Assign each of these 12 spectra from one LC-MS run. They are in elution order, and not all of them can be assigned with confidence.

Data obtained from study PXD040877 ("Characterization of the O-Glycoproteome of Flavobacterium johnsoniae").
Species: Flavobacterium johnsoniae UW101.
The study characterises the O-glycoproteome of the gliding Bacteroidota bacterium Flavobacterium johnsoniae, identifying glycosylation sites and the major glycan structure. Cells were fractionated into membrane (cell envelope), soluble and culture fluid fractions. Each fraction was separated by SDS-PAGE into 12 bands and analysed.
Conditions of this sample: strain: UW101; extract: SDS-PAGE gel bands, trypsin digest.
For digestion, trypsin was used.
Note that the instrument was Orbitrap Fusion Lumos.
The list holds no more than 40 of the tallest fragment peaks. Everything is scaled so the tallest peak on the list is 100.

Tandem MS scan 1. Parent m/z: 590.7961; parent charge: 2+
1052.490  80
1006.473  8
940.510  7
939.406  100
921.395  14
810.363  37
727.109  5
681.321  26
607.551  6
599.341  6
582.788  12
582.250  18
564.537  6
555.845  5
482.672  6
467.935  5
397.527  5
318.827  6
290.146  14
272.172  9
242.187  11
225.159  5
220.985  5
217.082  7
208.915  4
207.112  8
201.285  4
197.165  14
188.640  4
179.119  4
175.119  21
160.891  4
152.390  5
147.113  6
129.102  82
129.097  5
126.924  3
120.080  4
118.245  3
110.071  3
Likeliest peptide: KLEEVYEDR
ID confidence: 99%
Modified residues: none
Chemical formula: C51H81N13O19
Calculated monoisotopic mass: 1179.5772 Da
Explained intensity: 59%
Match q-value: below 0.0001
From protein: Hypothetical lipoprotein (Fjoh_1351, A5FK82)
Species: Flavobacterium johnsoniae
Observed mass: 1179.578 Da
Peak assignments:
175.12 → y1
225.16 → b2-NH3
242.19 → b2
290.15 → y2
582.25 → y4
599.34 → b5
681.32 → y5
810.36 → y6
921.40 → y7-H2O
939.41 → y7
1006.47 → b8
1052.49 → y8

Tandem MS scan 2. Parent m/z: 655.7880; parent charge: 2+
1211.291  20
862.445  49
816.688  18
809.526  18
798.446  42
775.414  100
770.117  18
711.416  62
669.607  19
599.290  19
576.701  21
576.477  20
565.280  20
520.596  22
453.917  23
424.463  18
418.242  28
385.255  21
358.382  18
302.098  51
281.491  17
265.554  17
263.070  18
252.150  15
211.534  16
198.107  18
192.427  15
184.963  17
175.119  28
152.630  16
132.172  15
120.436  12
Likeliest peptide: ADDM(ox)SPLM(ox)TAAR
ID confidence: 99%
Modified residues: oxidation on M4 and oxidation on M8
Chemical formula: C51H87N15O21S2
Calculated monoisotopic mass: 1309.5642 Da
Explained intensity: 47%
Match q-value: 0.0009
From protein: Ankyrin (Fjoh_2730, A5FGC1)
Species: Flavobacterium johnsoniae
Observed mass: 1309.561 Da
Peak assignments:
175.12 → y1
302.10 → b3
418.24 → y4
565.28 → y5
711.42 → y7-CH4SO
775.41 → y7
798.45 → y8-CH4SO
862.45 → y8

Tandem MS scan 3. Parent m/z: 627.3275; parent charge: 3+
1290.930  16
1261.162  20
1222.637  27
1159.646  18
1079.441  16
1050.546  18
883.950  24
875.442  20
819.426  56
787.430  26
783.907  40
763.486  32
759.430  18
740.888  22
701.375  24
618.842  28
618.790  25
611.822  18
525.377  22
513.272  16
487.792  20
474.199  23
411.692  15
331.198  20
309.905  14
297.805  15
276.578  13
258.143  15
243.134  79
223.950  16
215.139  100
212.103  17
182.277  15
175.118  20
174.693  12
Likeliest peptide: IEASSGLTAEEIEKM(ox)KK
ID confidence: 90%
Modified residues: oxidation on M15
Chemical formula: C79H138N20O30S
Calculated monoisotopic mass: 1878.9608 Da
Explained intensity: 48%
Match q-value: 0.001
From protein: Chaperone protein DnaK (dnaK, A5FGL1)
Species: Flavobacterium johnsoniae
Observed mass: 1878.961 Da
Peak assignments:
215.14 → a2
243.13 → b2
258.14 → internal EK
611.82 → y10++
783.91 → y14++
787.43 → y15-CH4SO++
819.43 → y15++
875.44 → y16-NH3++
883.95 → y16++
1050.55 → y8
1222.64 → y10

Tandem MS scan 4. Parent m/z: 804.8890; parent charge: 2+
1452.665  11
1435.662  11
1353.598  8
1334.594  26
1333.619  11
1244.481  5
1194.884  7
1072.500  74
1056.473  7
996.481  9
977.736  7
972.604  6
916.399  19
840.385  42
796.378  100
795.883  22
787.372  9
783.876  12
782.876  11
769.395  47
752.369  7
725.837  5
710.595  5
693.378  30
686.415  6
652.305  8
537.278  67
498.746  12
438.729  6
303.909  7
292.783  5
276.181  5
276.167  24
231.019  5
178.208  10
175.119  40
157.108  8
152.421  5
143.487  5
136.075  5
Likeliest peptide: VGLGGNDSTDFNTRR
ID confidence: 90%
Modified residues: none
Chemical formula: C65H105N23O25
Calculated monoisotopic mass: 1607.7652 Da
Explained intensity: 35%
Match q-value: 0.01
From protein: Secretion system C-terminal sorting domain-containing protein (Fjoh_2150, A5FHZ4)
Species: Flavobacterium johnsoniae
Observed mass: 1607.763 Da
Peak assignments:
157.11 → y1-H2O
175.12 → y1
498.75 → y8++
693.38 → y5
795.88 → parent-H2O++
796.38 → parent-NH3++
916.40 → b10
996.48 → y8
1435.66 → y13-NH3

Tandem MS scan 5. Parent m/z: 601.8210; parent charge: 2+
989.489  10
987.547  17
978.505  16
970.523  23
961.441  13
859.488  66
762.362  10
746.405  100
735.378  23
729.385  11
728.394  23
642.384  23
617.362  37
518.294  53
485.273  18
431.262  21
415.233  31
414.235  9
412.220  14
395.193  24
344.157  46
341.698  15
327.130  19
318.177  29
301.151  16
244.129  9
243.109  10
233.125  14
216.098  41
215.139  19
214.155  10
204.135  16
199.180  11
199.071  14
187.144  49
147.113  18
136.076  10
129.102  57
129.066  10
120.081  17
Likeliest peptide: TNQIEVSLNGK
ID confidence: 99%
Modified residues: none
Chemical formula: C50H87N15O19
Calculated monoisotopic mass: 1201.6303 Da
Explained intensity: 66%
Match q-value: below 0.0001
From protein: Uncharacterized protein (Fjoh_2853, A5FFZ4)
Species: Flavobacterium johnsoniae
Observed mass: 1201.627 Da
Peak assignments:
129.10 → y1-H2O
147.11 → y1
199.07 → b2-NH3
204.14 → y2
216.10 → b2
243.11 → internal NQ
301.15 → y3-NH3
318.18 → y3
327.13 → b3-NH3
344.16 → b3
414.24 → y4-NH3
431.26 → y4
485.27 → y9-H2O++
518.29 → y5
617.36 → y6
728.39 → y7-H2O
729.39 → y7-NH3
746.41 → y7
859.49 → y8
970.52 → y9-NH3
987.55 → y9

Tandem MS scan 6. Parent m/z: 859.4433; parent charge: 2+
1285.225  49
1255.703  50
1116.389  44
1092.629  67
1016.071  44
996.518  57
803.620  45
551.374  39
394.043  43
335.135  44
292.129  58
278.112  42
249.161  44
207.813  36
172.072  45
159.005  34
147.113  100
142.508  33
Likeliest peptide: GNYQYGEKELLYIK
ID confidence: 90%
Modified residues: none
Chemical formula: C80H120N18O24
Calculated monoisotopic mass: 1716.8723 Da
Explained intensity: 35%
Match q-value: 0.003
From protein: Uncharacterized protein (Fjoh_0601, A5FMD1)
Species: Flavobacterium johnsoniae
Observed mass: 1716.872 Da
Peak assignments:
147.11 → y1
172.07 → b2
335.14 → b3
1092.63 → y9
1255.70 → y10

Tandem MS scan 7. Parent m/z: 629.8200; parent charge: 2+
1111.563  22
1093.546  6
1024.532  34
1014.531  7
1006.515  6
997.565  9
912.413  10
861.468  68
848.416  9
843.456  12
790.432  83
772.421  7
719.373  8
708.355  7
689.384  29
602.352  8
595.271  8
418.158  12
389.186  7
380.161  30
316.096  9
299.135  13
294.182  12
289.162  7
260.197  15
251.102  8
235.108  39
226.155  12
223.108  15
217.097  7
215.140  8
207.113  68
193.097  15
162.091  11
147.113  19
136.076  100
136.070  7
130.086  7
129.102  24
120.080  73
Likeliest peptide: FSYATSNDILK
ID confidence: 99%
Modified residues: none
Chemical formula: C57H87N13O19
Calculated monoisotopic mass: 1257.6241 Da
Explained intensity: 81%
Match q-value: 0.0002
From protein: Aminotransferase (Fjoh_1747, A5FJ40)
Species: Flavobacterium johnsoniae
Observed mass: 1257.625 Da
Peak assignments:
120.08 → F immonium
129.10 → y1-H2O
130.09 → y1-NH3
136.08 → Y immonium
147.11 → y1
207.11 → a2
217.10 → b2-H2O
223.11 → internal SY-CO
235.11 → b2
251.10 → internal SY
260.20 → y2
380.16 → b3-H2O
418.16 → internal TSND
602.35 → y5
689.38 → y6
772.42 → y7-H2O
790.43 → y7
843.46 → y8-H2O
861.47 → y8
1006.52 → y9-H2O
1024.53 → y9
1093.55 → y10-H2O
1111.56 → y10

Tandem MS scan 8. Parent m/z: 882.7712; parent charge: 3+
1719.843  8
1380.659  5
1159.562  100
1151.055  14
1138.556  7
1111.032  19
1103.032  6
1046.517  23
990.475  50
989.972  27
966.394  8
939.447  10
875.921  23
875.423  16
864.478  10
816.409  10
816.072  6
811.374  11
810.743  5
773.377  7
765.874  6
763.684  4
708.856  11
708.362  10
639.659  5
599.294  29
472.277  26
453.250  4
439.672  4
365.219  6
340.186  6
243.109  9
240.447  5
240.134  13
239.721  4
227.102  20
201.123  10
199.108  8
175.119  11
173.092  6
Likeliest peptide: AEKPEITQGYNLYATRPDFYNR
ID confidence: 90%
Modified residues: none
Chemical formula: C119H176N32O37
Calculated monoisotopic mass: 2645.2874 Da
Explained intensity: 72%
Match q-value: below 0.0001
From protein: VWFA domain-containing protein (Fjoh_2058, A5FI82)
Species: Flavobacterium johnsoniae
Observed mass: 2645.292 Da
Peak assignments:
173.09 → a2
175.12 → y1
199.11 → internal PE-CO
227.10 → internal PE
340.19 → internal PEI
599.29 → y4
708.36 → y11++
773.38 → y19+++
811.37 → y6
816.07 → y20+++
816.41 → y20+++ isotope
875.42 → y14++
875.92 → y14++ isotope
939.45 → y15++
989.97 → y16++
990.48 → y16++ isotope
1046.52 → y17++
1111.03 → y18++
1151.06 → y19-NH3++
1159.56 → y19++

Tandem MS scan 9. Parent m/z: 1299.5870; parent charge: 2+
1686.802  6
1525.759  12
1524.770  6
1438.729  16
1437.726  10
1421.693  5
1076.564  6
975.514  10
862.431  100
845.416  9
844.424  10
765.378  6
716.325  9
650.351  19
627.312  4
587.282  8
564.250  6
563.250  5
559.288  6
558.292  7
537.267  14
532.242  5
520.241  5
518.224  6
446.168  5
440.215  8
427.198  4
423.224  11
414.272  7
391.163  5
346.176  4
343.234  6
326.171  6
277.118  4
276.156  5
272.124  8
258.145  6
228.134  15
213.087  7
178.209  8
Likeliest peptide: GDVQYSTYC(cam)SPYTTIPDINFEK
ID confidence: 99%
Modified residues: carbamidomethylation on C9
Chemical formula: C116H168N26O40S
Calculated monoisotopic mass: 2597.1632 Da
Explained intensity: 75%
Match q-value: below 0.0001
From protein: Secretion system C-terminal sorting domain-containing protein (Fjoh_1188, A5FKP5)
Species: Flavobacterium johnsoniae
Observed mass: 2597.159 Da
Peak assignments:
213.09 → internal PD
228.13 → internal VQ
258.15 → y2-H2O
272.12 → b3
276.16 → y2
277.12 → internal FE
326.17 → internal IPD
391.16 → internal NFE
423.22 → y3
440.22 → internal PDIN
520.24 → y4-NH3
537.27 → y4
563.25 → b5
587.28 → internal PDINF
650.35 → y5
716.33 → internal PDINFE
765.38 → y6
844.42 → y7-H2O
862.43 → y7
975.51 → y8
1076.56 → y9
1437.73 → y12
1438.73 → y12 isotope
1524.77 → y13

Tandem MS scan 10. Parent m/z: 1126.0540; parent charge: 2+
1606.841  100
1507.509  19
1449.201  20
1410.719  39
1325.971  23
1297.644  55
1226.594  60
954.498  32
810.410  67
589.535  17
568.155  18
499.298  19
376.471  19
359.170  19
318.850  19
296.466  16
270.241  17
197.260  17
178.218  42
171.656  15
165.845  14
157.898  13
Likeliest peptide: DNGPFNPVLATTVDYTGLSGGR
ID confidence: 60%
Observed mass: 2250.093 Da
Peak assignments:
359.17 → y4-NH3
810.41 → y8
1226.59 → y12
1297.64 → y13
1410.72 → y14
1606.84 → y16

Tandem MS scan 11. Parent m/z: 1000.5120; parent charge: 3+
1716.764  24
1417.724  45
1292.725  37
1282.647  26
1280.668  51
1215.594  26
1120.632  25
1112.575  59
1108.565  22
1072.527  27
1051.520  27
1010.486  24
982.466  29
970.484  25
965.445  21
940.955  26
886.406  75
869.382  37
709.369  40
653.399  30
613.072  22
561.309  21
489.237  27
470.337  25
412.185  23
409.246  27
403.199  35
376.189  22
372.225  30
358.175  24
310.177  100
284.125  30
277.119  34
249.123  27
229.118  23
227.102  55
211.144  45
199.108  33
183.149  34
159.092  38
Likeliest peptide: IPEGFNNNIIWNVAHC(cam)VAAQQTLVYK
ID confidence: 90%
Modified residues: carbamidomethylation on C16
Chemical formula: C136H207N37O38S
Calculated monoisotopic mass: 2998.5123 Da
Explained intensity: 55%
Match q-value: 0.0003
From protein: DinB-like domain-containing protein (Fjoh_0739, A5FM01)
Species: Flavobacterium johnsoniae
Observed mass: 2998.514 Da
Peak assignments:
159.09 → W immonium
183.15 → a2
199.11 → internal PE-CO
211.14 → b2
227.10 → internal PE
284.13 → internal PEG
310.18 → y2
358.18 → internal QQT
409.25 → y3
709.37 → y12++
869.38 → b8-NH3
886.41 → b8
982.47 → b9-NH3
1112.58 → b10
1120.63 → y10
1280.67 → y11
1417.72 → y12

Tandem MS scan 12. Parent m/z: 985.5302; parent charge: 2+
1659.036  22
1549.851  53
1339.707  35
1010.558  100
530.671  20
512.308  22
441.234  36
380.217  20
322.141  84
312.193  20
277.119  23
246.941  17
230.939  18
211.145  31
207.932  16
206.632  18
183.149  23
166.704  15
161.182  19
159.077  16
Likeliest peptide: SAYVPLTEVPVVYEYIK
ID confidence: 90%
Modified residues: none
Chemical formula: C95H144N18O27
Calculated monoisotopic mass: 1969.0448 Da
Explained intensity: 66%
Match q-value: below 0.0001
From protein: VWFA domain-containing protein (Fjoh_2058, A5FI82)
Species: Flavobacterium johnsoniae
Observed mass: 1969.046 Da
Peak assignments:
159.08 → b2
183.15 → internal PL-CO
211.15 → internal PL
312.19 → internal PLT
322.14 → b3
441.23 → internal PLTE
1010.56 → y8
1339.71 → y11
1549.85 → y13